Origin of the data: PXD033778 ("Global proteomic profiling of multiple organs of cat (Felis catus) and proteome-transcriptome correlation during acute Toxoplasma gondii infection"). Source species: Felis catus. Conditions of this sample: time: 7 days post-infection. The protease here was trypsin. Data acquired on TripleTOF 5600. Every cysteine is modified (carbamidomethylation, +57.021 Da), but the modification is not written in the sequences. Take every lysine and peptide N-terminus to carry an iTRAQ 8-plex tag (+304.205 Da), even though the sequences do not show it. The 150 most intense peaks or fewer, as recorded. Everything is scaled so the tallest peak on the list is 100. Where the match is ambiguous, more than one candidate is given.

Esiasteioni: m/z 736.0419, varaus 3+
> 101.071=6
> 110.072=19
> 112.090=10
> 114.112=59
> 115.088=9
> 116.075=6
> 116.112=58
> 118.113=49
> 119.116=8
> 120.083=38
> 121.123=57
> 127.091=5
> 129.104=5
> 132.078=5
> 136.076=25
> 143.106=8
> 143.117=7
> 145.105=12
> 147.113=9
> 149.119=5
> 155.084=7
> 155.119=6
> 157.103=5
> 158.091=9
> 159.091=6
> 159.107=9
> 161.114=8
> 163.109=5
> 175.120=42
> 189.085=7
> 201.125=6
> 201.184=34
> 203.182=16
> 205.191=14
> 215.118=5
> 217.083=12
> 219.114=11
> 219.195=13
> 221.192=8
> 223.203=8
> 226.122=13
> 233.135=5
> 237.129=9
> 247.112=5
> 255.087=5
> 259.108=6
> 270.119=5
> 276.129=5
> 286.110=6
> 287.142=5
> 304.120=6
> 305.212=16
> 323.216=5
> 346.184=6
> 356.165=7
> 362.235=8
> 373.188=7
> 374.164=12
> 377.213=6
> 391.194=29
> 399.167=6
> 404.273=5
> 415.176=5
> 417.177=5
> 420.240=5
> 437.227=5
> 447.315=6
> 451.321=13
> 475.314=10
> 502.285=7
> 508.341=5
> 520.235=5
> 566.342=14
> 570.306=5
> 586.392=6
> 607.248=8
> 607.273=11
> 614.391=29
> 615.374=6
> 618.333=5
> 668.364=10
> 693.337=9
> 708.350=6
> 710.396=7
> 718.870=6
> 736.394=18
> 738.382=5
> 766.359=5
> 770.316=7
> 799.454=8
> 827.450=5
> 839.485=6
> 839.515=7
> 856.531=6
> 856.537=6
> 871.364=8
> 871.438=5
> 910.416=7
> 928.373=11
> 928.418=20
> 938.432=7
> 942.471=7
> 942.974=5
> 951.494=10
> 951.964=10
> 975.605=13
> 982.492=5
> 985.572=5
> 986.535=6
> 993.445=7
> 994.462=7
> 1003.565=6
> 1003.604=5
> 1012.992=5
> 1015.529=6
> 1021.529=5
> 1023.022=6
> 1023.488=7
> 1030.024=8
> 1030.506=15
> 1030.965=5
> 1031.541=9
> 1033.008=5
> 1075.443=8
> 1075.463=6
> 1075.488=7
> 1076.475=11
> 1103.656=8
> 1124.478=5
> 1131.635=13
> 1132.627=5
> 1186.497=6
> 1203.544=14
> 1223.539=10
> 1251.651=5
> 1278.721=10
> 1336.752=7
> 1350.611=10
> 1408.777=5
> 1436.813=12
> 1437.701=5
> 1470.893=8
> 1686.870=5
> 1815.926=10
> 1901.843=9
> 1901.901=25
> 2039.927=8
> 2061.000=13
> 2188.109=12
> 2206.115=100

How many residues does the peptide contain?
Its length is 16 residues.

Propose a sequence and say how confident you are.
GLRPQFQFGTYSESER
How sure: near certain

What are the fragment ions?
Q immonium: 101.071
tag reporter: 114.112
tag reporter: 116.112
tag reporter: 118.113
tag reporter: 119.116
tag reporter: 121.123
Y immonium: 136.076
y1-NH3: 158.091
y1: 175.120
cleaved tag: 305.212
b1: 362.235
y3-H2O: 373.188
y3-NH3: 374.164
y3: 391.194
a2: 447.315
b2: 475.314
y4: 520.235
b7^2: 566.342
y5: 607.273
b3-NH3: 614.391
b10-NH3^2: 710.396
y6: 770.316
b5-NH3: 839.515
b5: 856.531
y7: 871.364
y8: 928.418
a6: 975.605
b6-H2O: 985.572
b6: 1003.604
y9: 1075.463
y10-NH3: 1186.497
y10: 1203.544
b8: 1278.721
y11: 1350.611
b10: 1436.813
b12: 1686.870
b13: 1815.926
prec: 2206.115

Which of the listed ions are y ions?
y1, y3, y4, y5, y6, y7, y8, y9, y10 and y11.

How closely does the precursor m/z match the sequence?
Calculated m/z: 736.0447; error: -3.7 ppm.